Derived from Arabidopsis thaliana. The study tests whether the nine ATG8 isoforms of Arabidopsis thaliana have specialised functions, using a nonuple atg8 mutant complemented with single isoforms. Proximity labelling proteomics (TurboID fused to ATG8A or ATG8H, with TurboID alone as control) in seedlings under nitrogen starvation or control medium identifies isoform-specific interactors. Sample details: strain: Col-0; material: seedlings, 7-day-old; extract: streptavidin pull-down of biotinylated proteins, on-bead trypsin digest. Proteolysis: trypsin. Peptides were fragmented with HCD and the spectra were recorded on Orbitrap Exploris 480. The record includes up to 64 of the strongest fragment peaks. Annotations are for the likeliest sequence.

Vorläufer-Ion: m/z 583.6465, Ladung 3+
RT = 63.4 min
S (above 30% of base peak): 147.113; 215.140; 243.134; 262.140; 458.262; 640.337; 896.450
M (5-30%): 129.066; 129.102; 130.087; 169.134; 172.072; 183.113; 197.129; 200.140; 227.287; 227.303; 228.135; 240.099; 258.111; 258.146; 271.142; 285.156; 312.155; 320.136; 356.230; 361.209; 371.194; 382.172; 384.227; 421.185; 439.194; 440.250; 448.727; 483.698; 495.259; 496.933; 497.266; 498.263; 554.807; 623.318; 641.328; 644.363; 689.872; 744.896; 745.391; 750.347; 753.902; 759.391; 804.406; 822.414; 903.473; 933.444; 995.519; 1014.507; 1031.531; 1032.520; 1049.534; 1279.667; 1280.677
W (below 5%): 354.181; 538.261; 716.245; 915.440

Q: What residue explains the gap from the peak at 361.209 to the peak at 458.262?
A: Taking the difference yields 97.053, in agreement with proline (P), residue mass 97.053.

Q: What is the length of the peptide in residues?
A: 16 residues.

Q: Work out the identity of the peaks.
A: {"y1+": 147.113, "y2+": 262.140, "y3+": 361.209, "y4+": 458.262, "y6+": 644.363, "y7+": 759.391, "y8+": 896.450, "y8++": 448.727, "y9+": 995.519, "y9++": 498.263, "y10++": 554.807, "y12+": 1279.667, "y12++": 640.337, "y13++": 689.872, "y14++": 753.902, "b2+": 243.134, "b3+": 371.194, "b6+": 641.328, "y1-H2O+": 129.102, "y1-NH3+": 130.087, "y4-H2O+": 440.250, "y14-H2O++": 744.896, "y14-NH3++": 745.391, "b6-H2O+": 623.318, "a2+": 215.140, "int(VP-CO)": 169.134, "int(GN)": 172.072, "int(VP)": 197.129, "int(QV-CO)": 200.140, "int(QV)": 228.135, "int(EQ-H2O)": 240.099, "int(EQ)": 258.111, "int(VGN)": 271.142, "int(QVG)": 285.156, "int(PVD)": 312.155, "int(VGNL)": 384.227, "int(VHDS)": 439.194, "y12+ isotope": 1280.677}

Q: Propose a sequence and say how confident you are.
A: LEQVGNLVHDSVPVDK [near certain, 99%]